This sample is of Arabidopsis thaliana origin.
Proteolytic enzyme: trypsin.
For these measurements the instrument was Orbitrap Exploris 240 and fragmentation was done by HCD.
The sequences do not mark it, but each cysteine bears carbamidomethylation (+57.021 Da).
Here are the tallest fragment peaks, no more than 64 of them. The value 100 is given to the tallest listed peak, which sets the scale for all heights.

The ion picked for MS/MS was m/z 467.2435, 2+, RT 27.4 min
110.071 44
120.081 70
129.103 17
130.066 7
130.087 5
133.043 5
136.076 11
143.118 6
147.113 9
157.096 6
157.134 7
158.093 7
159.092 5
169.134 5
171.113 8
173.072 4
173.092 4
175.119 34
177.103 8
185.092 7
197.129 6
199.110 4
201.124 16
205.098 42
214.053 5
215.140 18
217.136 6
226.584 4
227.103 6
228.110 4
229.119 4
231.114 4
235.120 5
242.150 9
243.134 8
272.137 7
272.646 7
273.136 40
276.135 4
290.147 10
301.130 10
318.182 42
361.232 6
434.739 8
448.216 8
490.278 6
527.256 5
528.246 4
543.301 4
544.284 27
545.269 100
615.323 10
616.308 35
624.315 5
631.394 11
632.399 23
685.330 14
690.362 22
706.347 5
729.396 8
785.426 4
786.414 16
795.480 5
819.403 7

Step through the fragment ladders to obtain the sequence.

Precursor: m/z 467.2435; charge: 2+; neutral mass: 932.472 Da.

y series, C-terminal residue first, counted from water plus a proton (19.018):
y1 175.119: +156.101 = R
y2 290.147: +115.028 = perhaps D
y4 448.216: +158.069 = a gap consistent with A + S, or G + T
y5 545.269: +97.053 = P
y6 616.308: +71.039 = A
y7 729.396: +113.088 = L/I
y8 786.414: +57.018 = G
The gap from the last y ion to the whole peptide (MH+) is 147.07, which corresponds to F

Here is the b series, read from the N-terminus and starting from a proton (1.007):
b2 205.098: +204.091 = a gap consistent with F + G
b3 318.182: +113.084 = L/I

Sequence with mass gaps: FGLAP{158.069}{115.028}R. Leu and Ile weigh the same, so both are written L.

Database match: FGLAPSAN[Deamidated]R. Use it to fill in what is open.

Gap 158.069 -> SA (158.069)
Gap 115.028 -> N[Deamidated] (115.027)
The peptide's calculated mass is 932.472 Da.

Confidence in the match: very high
Peak labels:
| m/z | ion |
|---|---|
| 175.119 | y1 |
| 290.147 | y2 |
| 448.216 | y4 |
| 545.269 | y5 |
| 273.136 | y5++ |
| 616.308 | y6 |
| 729.396 | y7 |
| 786.414 | y8 |
| 205.098 | b2 |
| 318.182 | b3 |
| 158.093 | y1-NH3 |
| 272.137 | y2-H2O |
| 527.256 | y5-H2O |
| 528.246 | y5-NH3 |
| 177.103 | a2 |
| 143.118 | internal-GL-CO |
| 157.096 | internal-PS-CO |
| 171.113 | internal-GL |
| 185.092 | internal-PS |
| 242.150 | internal-GLA |
| 120.081 | imm F |